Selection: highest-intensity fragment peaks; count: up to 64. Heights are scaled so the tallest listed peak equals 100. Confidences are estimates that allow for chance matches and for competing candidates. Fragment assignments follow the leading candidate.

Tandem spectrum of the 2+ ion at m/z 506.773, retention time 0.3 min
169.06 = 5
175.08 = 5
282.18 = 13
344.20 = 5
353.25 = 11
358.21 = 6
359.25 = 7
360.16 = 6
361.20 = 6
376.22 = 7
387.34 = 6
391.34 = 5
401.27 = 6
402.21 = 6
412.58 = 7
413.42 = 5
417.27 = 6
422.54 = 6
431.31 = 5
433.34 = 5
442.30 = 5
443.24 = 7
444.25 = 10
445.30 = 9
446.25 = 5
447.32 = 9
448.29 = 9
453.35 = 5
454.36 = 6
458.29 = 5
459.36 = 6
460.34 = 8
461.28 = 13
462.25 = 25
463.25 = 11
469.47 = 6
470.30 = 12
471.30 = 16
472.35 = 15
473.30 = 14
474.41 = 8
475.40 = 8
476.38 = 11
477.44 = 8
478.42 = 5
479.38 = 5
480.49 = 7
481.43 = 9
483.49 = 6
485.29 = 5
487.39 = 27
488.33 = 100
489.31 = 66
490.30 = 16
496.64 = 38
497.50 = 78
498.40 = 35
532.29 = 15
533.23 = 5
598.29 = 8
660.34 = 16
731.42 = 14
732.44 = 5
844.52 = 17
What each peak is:
| m/z | ion |
|---|---|
| 497.50 | p-H2O²⁺ |
| 844.52 | y9 |
| 660.34 | y7 |
| 532.29 | y6 |
| 731.42 | y8 |
| 282.18 | b3 |
| 353.25 | b4 |
| 481.43 | b5 |
| 401.27 | y4-NH3 |
| 453.35 | a5 |
| 533.23 | y6 M+1 |
| 169.06 | b2 |
| 732.44 | y8 M+1 |
Top hit: [Delta:H(2)C(2)]-AALAQGGEAAK
Match probability: 0.65
Close rivals: nothing close

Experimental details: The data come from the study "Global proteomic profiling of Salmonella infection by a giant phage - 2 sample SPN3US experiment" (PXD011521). Cells pelleted and boiled in SDS buffer; SDS-PAGE with six gel slices per lane; TCEP reduction, iodoacetamide alkylation, trypsin digestion; label-free HPLC-ESI-MS/MS on an LTQ Orbitrap Velos Pro. Proteins were digested with trypsin. Data acquired on LTQ Orbitrap Velos. Fragments were measured at unit resolution, so match them within 0.5 m/z.